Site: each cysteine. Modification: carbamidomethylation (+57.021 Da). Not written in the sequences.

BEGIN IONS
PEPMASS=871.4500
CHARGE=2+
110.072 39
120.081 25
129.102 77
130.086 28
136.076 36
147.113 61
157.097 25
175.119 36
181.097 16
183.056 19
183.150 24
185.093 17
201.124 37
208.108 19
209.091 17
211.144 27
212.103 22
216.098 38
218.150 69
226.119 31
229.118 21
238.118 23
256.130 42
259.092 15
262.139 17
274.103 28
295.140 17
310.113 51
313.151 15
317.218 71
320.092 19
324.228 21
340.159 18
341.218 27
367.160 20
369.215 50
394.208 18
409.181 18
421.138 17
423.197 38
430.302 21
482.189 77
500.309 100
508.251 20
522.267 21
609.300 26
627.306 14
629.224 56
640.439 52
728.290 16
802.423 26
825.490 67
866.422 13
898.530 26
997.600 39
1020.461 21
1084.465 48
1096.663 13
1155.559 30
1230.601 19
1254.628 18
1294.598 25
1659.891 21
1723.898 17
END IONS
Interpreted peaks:
ion	m/z
y1+	147.113
y2+	218.150
y3+	317.218
y4+	430.302
y6+	640.439
y8+	898.530
y9+	997.600
y10+	1096.663
b2+	226.119
y1-H2O+	129.102
y1-NH3+	130.086
y2-NH3+	201.124
b2-H2O+	208.108
b2-NH3+	209.091
b4-NH3+	367.160
b5-NH3+	482.189
b6-NH3+	629.224
b7-NH3+	728.290
b10-H2O+	1084.465
b12-H2O+	1294.598
internal PTG-H2O	238.118
internal PTG	256.130
internal TGD	274.103
internal GDM(ox)	320.092
internal PLI	324.228
internal TGDM(ox)	421.138
Possible peptides: {"QPTGDM(ox)VVEEPLIVAK": "90%"}
Formula: C76H128N18O26S; Share of listed intensity explained: 48%; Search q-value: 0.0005; Observed mass: 1740.885 Da

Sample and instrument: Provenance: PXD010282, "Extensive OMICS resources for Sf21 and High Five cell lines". The study's record names Spodoptera frugiperda and Trichoplusia ni. Sample details: strain: Sf21; material: cells; extract: tryptic peptides, high pH reversed-phase prefractionated; method: MaxQuant Andromeda peak list, HCD FTMS. Digested with trypsin. Fragment m/z values are singly charged equivalents where a charge could be assigned, and as recorded otherwise.